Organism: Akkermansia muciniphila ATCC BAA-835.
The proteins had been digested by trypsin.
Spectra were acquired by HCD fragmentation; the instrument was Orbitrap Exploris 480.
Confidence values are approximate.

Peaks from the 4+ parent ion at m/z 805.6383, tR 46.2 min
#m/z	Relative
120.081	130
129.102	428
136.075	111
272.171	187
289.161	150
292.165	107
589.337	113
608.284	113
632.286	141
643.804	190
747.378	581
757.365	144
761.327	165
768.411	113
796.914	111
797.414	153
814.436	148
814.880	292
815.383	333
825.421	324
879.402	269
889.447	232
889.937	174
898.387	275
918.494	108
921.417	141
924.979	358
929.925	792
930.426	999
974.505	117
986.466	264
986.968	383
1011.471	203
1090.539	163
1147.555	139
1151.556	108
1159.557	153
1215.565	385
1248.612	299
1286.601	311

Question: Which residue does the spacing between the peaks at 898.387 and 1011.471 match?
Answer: It works out to 113.084, which fits leucine or isoleucine (L/I) (residue mass 113.084).

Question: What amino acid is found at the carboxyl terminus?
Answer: Arginine, i.e. R.

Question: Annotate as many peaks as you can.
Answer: {"y4": 632.29, "y5 +E": 761.33, "y6 +H": 898.39, "y7 +L": 1011.47, "y9 +GF": 1215.57, "y9++": 608.28, "y10 +A": 1286.60, "y10++": 643.80, "y12++ +NL": 757.37, "y13++ +D": 814.88, "y14++ +E": 879.40, "y15++ +T": 929.93, "y16++ +I": 986.47, "b2 +KY": 292.17, "b5 +PTV": 589.34, "b8 +SEI": 918.49, "b10 +GD": 1090.54, "b12 +SA": 1248.61, "y15-NH3++": 921.42, "b11-H2O": 1159.56, "imm F": 120.08, "imm Y": 136.08, "y13++ isotope": 815.38, "y15++ isotope": 930.43, "y16++ isotope": 986.97}

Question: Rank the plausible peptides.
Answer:
* KYPTVSEIGDSAITEDNLAGFLHEYMYR	confident

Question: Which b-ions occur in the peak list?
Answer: b2, b5, b8, b10 and b12.

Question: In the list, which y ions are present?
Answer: y4, y5, y6, y7, y9, y10, y12, y13, y14, y15 and y16.